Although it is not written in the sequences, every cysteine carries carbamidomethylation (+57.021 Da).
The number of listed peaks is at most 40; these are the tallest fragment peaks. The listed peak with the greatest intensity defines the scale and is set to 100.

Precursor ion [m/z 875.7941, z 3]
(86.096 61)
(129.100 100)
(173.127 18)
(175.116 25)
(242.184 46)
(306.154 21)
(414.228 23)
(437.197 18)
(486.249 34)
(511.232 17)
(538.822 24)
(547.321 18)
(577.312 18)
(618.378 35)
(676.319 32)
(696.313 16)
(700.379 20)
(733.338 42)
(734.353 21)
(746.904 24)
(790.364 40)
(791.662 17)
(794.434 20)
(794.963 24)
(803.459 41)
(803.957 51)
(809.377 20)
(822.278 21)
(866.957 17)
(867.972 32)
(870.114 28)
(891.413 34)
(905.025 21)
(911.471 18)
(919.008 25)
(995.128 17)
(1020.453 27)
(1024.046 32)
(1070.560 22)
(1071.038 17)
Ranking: {"IKEDPSLKPILEEIETGGPAAMMR": "99%"}
Molecular formula: C114H193N29O37S2
Explained intensity: 57%
Backbone bonds with an ion: 13 of 23
From protein: Ankyrin repeat domain-containing protein 2 (L484_013768, W9QLS3)
Location: 241-264
Residues the ladder does not order: I1-K2, E3-D4, P5-L11
Explained peaks:
mz,ion
86.096,imm L/I
803.957,b(14)^2+ M+1
242.184,b(2)
733.338,y(7)
803.459,b(14)^2+
790.364,y(8)
891.413,y(9)
486.249,b(4)
1024.046,b(19)^2+
676.319,y(6)
867.972,b(15)^2+
870.114,precursor-17^3+
1020.453,y(10)
175.116,y(1)
746.904,b(13)^2+
1070.560,y(20)^2+
306.154,y(2)
794.434,b(14)-18^2+
437.197,y(3)
696.313,y(13)^2+

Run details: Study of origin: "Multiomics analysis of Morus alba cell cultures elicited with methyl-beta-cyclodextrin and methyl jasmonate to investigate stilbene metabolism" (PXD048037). Species sampled: Morus alba. Recorded for this sample: material: suspension culture cells; extract: total protein, phenol extraction, tryptic digest; treatment: control (unelicited); time: 72 h. Peptides were generated by digestion with trypsin. Recorded with CID fragmentation (instrument: 6550 iFunnel Q-TOF LC/MS).